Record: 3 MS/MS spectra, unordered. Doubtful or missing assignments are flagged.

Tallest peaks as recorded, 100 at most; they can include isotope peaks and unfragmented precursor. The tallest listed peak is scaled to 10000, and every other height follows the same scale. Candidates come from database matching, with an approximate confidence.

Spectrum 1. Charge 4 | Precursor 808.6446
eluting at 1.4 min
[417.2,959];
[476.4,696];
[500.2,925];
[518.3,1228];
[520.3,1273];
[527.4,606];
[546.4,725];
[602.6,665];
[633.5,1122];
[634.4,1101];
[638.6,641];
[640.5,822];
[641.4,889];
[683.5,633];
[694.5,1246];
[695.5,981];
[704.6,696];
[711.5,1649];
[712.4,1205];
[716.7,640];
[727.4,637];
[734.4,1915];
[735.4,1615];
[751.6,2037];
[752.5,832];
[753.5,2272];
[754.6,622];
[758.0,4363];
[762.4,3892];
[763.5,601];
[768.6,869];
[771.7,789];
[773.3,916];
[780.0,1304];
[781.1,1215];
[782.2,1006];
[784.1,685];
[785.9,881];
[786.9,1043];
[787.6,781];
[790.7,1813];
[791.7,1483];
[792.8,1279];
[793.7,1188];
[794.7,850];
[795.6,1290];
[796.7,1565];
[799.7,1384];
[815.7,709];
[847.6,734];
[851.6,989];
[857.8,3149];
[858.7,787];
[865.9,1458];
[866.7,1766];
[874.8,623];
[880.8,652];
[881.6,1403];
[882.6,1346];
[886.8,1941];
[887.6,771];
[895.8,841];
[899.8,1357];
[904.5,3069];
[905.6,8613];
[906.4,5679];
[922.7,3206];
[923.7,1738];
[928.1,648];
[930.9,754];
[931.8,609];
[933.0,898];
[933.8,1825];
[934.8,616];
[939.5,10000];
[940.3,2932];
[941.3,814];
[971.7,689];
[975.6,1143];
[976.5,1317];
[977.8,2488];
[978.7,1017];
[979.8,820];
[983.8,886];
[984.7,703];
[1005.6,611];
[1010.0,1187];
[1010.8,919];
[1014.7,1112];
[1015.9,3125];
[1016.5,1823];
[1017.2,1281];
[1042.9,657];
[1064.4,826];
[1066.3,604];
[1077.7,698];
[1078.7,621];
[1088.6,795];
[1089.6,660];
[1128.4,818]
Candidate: DAN(+0.98)DTGSTDVQVALLTAQINHLQGHFAEHK
Match confidence: 45%
Runners-up: DANDTGSTDVQVALLTAQINHLQGHFAEHK as its M+1 isotope, probability 30%; DANDTGSTDVQ(+0.98)VALLTAQINHLQGHFAEHK, probability 10%
Fragment annotation (top candidate):
939.5  y26+++
905.6  y25+++
922.7  y16++
857.8  y23+++
1015.9  y28+++
751.6  b15++
865.9  y15++
518.3  b5
1014.7  y18++
417.2  b4
768.6  y6
1064.4  y19++
1128.4  y20++

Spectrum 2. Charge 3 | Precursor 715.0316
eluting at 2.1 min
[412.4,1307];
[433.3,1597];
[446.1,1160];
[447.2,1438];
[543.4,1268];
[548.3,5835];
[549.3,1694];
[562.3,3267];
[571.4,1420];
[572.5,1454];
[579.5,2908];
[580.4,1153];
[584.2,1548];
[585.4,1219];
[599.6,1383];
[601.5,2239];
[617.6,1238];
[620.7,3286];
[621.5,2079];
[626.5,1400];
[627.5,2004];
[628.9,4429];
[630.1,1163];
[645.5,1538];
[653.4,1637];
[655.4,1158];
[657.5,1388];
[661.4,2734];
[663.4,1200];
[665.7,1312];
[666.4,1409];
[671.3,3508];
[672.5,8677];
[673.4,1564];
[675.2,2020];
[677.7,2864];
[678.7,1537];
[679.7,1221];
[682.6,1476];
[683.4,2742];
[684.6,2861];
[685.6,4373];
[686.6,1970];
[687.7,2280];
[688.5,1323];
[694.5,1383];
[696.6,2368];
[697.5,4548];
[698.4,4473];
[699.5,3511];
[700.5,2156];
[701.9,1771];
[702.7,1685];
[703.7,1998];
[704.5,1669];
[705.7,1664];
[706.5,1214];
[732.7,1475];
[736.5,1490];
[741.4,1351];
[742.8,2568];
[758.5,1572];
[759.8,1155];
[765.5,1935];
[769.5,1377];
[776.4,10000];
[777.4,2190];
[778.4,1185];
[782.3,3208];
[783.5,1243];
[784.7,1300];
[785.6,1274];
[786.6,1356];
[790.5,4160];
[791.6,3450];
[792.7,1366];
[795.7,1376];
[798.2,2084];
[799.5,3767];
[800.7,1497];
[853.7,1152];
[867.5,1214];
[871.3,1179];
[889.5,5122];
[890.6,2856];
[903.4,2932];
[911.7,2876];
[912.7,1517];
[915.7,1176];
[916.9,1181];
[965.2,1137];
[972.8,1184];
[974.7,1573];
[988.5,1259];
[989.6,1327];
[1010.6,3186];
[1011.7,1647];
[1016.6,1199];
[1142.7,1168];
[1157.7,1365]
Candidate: none found

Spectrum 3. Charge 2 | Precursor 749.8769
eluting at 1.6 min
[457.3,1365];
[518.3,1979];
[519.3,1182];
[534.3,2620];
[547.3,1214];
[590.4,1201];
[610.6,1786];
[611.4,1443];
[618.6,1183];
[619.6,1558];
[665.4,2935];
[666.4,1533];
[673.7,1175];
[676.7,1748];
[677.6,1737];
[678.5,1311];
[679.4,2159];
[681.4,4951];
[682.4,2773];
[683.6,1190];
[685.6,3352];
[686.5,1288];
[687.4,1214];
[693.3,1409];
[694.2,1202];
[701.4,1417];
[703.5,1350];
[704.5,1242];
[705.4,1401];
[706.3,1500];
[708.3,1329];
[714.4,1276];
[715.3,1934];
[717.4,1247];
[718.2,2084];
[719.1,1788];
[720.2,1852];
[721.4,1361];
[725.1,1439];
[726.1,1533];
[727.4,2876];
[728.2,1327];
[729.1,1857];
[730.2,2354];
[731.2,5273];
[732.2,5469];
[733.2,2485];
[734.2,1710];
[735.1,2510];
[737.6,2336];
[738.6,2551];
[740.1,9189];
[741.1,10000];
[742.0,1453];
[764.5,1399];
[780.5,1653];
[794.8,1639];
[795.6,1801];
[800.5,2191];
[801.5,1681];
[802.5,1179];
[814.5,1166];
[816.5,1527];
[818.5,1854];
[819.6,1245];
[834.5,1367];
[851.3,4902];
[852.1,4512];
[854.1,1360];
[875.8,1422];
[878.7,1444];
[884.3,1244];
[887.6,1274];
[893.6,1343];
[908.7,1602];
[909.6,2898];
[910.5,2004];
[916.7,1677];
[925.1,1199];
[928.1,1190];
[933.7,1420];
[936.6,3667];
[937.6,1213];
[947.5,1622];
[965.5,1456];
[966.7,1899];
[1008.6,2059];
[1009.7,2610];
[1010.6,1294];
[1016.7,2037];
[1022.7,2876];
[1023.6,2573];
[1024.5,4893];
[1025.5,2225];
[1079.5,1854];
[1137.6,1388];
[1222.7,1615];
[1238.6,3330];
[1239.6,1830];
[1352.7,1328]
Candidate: LFTIDEVFGGW(+15.99)AK
Match confidence: 70%
Fragment annotation:
741.1  precursor-H2O++
681.4  y6
1024.5  y9
1238.6  y11
909.6  y8
682.4  y6 M+1
534.3  y5
1025.5  y9 M+1
910.5  y8 M+1
818.5  b7
1079.5  b10
1239.6  y11 M+1
780.5  y7
947.5  b8-H2O
965.5  b8
1137.6  y10
457.3  b4-H2O
1352.7  b12
819.6  b7 M+1
590.4  b5

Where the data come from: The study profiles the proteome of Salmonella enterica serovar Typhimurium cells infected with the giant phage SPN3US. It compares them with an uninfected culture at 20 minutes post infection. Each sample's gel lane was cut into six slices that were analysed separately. Digestion was done with trypsin. For these measurements the instrument was LTQ Orbitrap Velos. MS2 resolution: low (0.5 m/z tolerance).